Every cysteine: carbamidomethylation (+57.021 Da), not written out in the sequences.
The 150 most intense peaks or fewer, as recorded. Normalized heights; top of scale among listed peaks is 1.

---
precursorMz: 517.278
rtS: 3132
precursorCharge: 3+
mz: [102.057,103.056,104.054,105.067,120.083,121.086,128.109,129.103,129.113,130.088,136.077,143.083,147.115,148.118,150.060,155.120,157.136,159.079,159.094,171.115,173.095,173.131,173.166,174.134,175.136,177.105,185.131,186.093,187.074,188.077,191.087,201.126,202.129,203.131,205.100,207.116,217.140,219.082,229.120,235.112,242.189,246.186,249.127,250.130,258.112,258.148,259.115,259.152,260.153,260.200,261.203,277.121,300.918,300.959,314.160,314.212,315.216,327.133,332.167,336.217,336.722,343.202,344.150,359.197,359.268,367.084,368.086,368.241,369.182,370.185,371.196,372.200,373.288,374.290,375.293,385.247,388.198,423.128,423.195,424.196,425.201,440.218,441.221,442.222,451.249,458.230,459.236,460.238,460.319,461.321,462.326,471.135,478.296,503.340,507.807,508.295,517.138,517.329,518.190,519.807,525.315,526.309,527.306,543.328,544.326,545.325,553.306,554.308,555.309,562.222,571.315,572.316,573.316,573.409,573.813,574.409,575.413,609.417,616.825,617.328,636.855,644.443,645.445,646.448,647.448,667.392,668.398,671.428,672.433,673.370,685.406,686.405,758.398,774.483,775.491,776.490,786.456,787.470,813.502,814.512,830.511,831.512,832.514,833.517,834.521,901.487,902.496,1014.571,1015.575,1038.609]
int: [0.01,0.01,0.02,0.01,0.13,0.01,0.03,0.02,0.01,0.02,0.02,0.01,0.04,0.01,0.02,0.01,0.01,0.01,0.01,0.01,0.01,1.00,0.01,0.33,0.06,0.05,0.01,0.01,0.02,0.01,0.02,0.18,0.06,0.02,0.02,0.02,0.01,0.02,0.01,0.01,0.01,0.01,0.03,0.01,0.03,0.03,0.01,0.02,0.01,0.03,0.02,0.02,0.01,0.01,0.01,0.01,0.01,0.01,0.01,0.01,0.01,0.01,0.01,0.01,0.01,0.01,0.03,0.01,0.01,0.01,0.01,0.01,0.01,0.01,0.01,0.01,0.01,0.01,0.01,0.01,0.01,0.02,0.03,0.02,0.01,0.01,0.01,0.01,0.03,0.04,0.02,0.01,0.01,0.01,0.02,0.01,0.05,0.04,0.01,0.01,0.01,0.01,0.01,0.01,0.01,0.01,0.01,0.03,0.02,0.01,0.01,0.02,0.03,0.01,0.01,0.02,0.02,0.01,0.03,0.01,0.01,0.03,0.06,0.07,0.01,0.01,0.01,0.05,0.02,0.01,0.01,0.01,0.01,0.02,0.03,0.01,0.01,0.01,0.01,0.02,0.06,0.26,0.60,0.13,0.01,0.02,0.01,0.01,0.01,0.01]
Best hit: GFISMLDDPASIRK
Conf.: fairly high, 90%
Other possibilities: -
Elemental formula: C68H112N18O21S
Monoisotopic mass: 1548.7970 Da
Explained intensity: 11%
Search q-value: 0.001
Protein's organism: Carnobacterium maltaromaticum
Precursor neutral mass: 1548.812 Da
Order not fixed by the main ion series: G1-F2, S4-M5, P9-A10, S11-R13
Peaks accounted for:
imm. F: 120.083
a2: 177.105
y6: 671.428
y1: 147.115
y11++: 616.825
b2: 205.100
y1-H2O: 129.103
y8: 901.487
y1-NH3: 130.088
imm. M: 104.054
y6 iso1: 672.433
imm. F iso1: 121.086
y6++: 336.217
y11++ iso1: 617.328
y7: 786.456
y9: 1014.571
y12++: 673.370
y8 iso1: 902.496
y8++: 451.249
y4: 503.340
y9 iso1: 1015.575
y6++ iso1: 336.722
y1 iso1: 148.118
Looks chimeric with: SIGEAISILK [z=2] - b2 201.126, b3 258.148, y2 260.200, y3 373.288, b5 458.230, y4 460.319, b6 571.315, y6 644.443, y8 830.511

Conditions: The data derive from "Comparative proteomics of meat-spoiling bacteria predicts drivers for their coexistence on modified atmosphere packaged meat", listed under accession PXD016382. Sample conditions: material: bacterial cells; medium: meat simulation medium; time: exponential growth phase. Digest: trypsin. Note that the data were acquired on Q Exactive HF-X with HCD fragmentation.